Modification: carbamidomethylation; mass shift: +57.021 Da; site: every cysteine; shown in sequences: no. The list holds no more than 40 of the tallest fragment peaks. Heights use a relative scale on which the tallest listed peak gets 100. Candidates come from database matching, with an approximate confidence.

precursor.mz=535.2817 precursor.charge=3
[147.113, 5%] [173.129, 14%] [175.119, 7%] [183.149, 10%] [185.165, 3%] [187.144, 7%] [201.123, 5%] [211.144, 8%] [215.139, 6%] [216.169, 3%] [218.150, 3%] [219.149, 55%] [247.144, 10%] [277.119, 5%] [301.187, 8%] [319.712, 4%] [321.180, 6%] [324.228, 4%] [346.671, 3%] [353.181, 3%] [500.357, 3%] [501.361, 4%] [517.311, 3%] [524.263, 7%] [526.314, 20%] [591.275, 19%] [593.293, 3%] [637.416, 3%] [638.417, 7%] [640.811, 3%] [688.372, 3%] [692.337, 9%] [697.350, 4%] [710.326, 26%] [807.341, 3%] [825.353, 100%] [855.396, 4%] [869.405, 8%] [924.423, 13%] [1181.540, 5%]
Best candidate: LPLVAYNPWM[Oxidation]DLR
Conf.: low, 40%
Precursor neutral mass: 1602.823 Da
Peaks accounted for:
175.119,y1+
1181.540,y9+
591.275,y9++
640.811,y10++
697.350,y11++
211.144,b2+
324.228,b3+
183.149,a2+

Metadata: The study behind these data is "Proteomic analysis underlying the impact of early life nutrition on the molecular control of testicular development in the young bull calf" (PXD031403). Sample source (organism): Bos taurus. Conditions of this sample: material: testes parenchyma. The digesting enzyme was trypsin. MS/MS on Q Exactive, fragmentation by HCD.